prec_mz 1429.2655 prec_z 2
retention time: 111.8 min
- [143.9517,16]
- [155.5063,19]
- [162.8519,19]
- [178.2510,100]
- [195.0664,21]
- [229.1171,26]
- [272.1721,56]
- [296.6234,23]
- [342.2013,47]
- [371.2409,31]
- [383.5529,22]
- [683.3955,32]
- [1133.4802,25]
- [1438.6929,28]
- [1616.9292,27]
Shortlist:
- DLLLLDVAPLSLGVGM(+15.99)QGDM(+15.99)FGIVVPR: uncertain
Observed mass: 2856.516 Da
Matched peaks:
b2: 229.1171
y2: 272.1721
b3: 342.2013
y3: 371.2409
b6: 683.3955
y13: 1438.6929

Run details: Recorded for this sample: organism: Saccharomyces cerevisiae. Digestion was done with trypsin. The spectra were recorded with HCD fragmentation.